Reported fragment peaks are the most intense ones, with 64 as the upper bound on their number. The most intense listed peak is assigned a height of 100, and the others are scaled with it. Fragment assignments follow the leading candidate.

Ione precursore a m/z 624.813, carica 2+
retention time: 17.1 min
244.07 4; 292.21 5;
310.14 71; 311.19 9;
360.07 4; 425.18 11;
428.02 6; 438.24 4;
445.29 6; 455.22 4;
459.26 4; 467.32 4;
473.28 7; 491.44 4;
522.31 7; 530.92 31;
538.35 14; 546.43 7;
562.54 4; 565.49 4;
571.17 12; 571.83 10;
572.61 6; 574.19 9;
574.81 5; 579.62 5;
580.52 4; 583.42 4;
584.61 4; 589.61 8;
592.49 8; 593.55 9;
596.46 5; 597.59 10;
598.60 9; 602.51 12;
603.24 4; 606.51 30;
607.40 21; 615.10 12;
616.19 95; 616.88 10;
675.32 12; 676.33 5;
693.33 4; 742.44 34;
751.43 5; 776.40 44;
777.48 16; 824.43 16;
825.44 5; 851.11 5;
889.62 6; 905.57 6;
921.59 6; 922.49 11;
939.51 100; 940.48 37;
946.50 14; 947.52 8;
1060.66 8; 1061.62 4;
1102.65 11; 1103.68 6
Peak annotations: y2 310.14 | y3 425.18 | y4 538.35 | y5 675.32 | y6 776.40 | y7 889.62 | y8 946.50 | y9 1060.66 | y9²⁺ 530.92 | b4 360.07 | b5 473.28 | b6 574.19 | b8 824.43 | b9 939.51 | b10 1102.65 | y2-H2O 292.21 | b5-H2O 455.22 | b7-H2O 693.33 | b9-H2O 921.59 | b9-NH3 922.49 | parent-H2O²⁺ 616.19 | y5+i 676.33 | y6+i 777.48 | b8+i 825.44 | b9+i 940.48 | y8+i 947.52 | y9+i 1061.62 | b10+i 1103.68
Top candidate: TSNGITHIDYK [0.99]
Calculated monoisotopic mass: 1247.6146 Da
Intensity explained: 66%
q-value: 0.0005
Protein: Small ribosomal subunit protein bS18 (rpsR, P21475)
Protein positions: 19-29
Organism: Bacillus subtilis
Termini: one end was not made by the enzyme
Order not shown by the fragments: T1-S2

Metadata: The sample originates from Bacillus subtilis subsp. subtilis str. 168. Recorded for this sample: strain: 168 trp+; material: cells (intracellular proteins); extract: Lys-C digest; method: LTQ Orbitrap Elite, CID. Ion dissociation was performed by CID. MS2 resolution: low (0.5 m/z tolerance).